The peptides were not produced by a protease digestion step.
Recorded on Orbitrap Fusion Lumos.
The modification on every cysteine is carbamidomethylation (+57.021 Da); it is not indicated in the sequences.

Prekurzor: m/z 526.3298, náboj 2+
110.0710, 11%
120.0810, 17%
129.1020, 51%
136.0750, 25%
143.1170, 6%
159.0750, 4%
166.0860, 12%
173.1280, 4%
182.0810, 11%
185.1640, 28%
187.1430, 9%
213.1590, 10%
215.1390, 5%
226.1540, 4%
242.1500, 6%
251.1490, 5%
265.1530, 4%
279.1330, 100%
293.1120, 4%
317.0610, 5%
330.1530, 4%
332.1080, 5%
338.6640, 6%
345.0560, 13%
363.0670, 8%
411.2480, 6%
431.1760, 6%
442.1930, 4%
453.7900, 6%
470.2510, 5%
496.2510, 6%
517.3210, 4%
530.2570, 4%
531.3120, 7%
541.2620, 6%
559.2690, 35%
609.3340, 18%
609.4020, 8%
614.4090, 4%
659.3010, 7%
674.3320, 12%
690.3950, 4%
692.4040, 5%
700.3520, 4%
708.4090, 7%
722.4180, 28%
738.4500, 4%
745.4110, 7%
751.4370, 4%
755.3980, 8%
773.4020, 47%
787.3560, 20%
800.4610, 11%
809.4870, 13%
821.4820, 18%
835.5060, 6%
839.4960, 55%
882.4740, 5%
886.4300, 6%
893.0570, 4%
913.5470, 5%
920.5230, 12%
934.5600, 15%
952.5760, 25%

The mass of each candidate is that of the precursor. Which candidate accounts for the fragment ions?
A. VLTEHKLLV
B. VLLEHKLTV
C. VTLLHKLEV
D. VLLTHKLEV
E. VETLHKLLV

(A)
Matched b and y ions by option: 9 for A, 4 for B, 3 for C, 4 for D and 6 for E.

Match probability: 0.99
Labelled peaks: 110.0710 -> Imm-H | 185.1640 -> a2 | 213.1590 -> b2 | 411.2480 -> b7++ | 496.2510 -> internal-TEHK | 517.3210 -> p-H2O++ | 609.4020 -> y5 | 690.3950 -> b6-H2O | 708.4090 -> b6 | 738.4500 -> y6 | 821.4820 -> b7 | 839.4960 -> y7 | 934.5600 -> b8 | 952.5760 -> y8